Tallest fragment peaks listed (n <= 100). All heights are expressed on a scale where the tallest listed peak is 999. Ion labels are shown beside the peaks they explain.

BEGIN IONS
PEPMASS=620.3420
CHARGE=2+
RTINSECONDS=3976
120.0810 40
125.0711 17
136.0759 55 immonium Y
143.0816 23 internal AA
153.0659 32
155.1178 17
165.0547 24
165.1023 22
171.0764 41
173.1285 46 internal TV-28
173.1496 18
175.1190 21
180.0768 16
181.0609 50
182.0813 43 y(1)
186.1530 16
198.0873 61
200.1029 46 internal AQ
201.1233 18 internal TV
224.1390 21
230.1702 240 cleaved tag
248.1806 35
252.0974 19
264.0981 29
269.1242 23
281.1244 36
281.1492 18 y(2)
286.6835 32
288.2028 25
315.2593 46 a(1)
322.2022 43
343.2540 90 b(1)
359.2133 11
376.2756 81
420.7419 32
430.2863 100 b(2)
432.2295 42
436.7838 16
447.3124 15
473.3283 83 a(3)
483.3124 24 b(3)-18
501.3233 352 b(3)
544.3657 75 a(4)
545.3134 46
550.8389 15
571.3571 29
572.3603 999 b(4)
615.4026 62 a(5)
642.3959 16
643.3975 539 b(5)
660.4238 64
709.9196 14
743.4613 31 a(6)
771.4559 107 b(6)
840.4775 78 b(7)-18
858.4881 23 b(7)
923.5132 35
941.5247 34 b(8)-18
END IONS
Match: [TMT6plex]-LSAAAQSTVY
Confidence: 99%
PTMs: a TMT 6/10/11-plex tag on the N-terminus | Calculated monoisotopic mass: 1238.6710 Da | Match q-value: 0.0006 | Protein: Glutathione peroxidase 1 (Gpx1, P11352) | Organism: Mus musculus | Precursor neutral mass: 1238.669 Da | Termini: one end was not made by the enzyme | Order not fixed by the main ion series: none

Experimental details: Species: Mus musculus. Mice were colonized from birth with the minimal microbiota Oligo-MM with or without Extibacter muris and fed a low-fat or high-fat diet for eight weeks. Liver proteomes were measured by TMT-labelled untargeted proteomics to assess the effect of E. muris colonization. Sample conditions: material: liver. Digestion was done with trypsin. Run on Q Exactive HF.